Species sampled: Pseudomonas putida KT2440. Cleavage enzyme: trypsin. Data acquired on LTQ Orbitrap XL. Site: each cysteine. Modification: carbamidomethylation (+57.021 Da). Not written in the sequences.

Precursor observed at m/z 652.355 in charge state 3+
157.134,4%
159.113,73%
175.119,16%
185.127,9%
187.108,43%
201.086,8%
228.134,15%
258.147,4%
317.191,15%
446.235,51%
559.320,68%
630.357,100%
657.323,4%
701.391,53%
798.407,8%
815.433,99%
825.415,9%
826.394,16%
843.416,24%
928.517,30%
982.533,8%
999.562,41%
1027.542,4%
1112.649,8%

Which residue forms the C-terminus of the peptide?
R = arginine.

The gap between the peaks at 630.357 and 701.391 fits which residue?
The peaks are 71.034 apart, matching alanine (A) with residue mass 71.037.

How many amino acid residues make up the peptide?
19 residues.

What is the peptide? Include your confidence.
SVAEQTNLLALNAAIEAAR (confidence 95%)

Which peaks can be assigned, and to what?
157.134 (int(LA-CO)); 159.113 (a2+); 175.119 (y1+); 185.127 (int(LA)); 187.108 (b2+); 201.086 (int(AE)); 228.134 (int(NL)); 258.147 (b3+); 317.191 (y3+); 446.235 (y4+); 559.320 (y5+); 630.357 (y6+); 701.391 (y7+); 798.407 (y8-NH3+); 815.433 (y8+); 825.415 (b8-H2O+); 826.394 (b8-NH3+); 843.416 (b8+); 928.517 (y9+); 982.533 (y10-NH3+); 999.562 (y10+); 1027.542 (b10+); 1112.649 (y11+)

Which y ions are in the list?
y1, y3, y4, y5, y6, y7, y8, y9, y10 and y11.

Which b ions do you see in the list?
b2, b3, b8 and b10.